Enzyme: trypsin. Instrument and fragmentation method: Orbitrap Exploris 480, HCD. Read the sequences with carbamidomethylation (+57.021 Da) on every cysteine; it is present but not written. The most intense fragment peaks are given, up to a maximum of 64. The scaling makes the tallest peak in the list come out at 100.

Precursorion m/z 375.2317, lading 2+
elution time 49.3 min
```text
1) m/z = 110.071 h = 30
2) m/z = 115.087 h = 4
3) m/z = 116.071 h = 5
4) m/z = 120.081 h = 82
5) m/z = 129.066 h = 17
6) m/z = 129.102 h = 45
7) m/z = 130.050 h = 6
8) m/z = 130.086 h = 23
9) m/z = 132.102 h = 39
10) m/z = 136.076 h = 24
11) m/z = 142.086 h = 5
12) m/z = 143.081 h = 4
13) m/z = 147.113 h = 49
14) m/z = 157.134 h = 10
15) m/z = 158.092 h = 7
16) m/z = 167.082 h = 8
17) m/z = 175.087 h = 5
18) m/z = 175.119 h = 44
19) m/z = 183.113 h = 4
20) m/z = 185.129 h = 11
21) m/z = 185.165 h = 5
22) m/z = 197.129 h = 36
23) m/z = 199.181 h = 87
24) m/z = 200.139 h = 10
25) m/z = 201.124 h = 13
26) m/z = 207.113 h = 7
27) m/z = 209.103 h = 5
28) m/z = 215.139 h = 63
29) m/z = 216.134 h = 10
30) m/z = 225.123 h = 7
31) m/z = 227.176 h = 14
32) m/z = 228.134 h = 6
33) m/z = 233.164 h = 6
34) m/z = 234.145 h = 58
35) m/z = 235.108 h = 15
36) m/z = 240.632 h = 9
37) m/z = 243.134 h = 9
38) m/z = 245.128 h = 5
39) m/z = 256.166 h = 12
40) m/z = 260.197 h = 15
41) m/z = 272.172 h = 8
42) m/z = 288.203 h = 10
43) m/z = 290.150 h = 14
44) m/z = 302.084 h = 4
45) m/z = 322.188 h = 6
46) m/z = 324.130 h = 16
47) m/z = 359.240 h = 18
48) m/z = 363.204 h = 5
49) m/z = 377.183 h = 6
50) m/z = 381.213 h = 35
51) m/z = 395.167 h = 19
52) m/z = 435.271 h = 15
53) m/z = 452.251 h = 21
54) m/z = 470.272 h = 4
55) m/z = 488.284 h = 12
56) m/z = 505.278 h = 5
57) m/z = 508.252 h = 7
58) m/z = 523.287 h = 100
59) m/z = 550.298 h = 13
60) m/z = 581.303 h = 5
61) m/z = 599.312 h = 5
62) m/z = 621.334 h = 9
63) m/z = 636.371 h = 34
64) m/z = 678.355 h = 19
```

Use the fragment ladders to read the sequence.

For precursor m/z 375.2317 and charge 2+: neutral mass 748.449 Da.

y-ion ladder, read starting at the C-terminus, from H2O plus a proton (19.018):
y1 147.113: +128.095 = K
y2 234.145: +87.032 = S
y3 381.213: +147.068 = F
y4 452.251: +71.038 = A
y5 523.287: +71.036 = A
y6 636.371: +113.084 = L/I
Remaining mass between the last y ion and MH+: 113.09 = L/I

The peptide in the match is IIAAFSK, at 748.448 Da by calculation. Caveat: nothing in these steps tells L from I.

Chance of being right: 99%
Peak identities: 115.087 [internal AA-CO], 120.081 [immonium F], 129.102 [y1-H2O], 130.086 [y1-NH3], 143.081 [internal AA], 147.113 [y1], 157.134 [internal IA-CO], 185.129 [internal IA], 199.181 [a2], 207.113 [internal FS-CO], 216.134 [y2-H2O], 227.176 [b2], 234.145 [y2], 235.108 [internal FS], 256.166 [internal IAA], 290.150 [internal AAF], 363.204 [y3-H2O], 377.183 [internal AAFS], 381.213 [y3], 452.251 [y4], 505.278 [y5-H2O], 523.287 [y5], 636.371 [y6]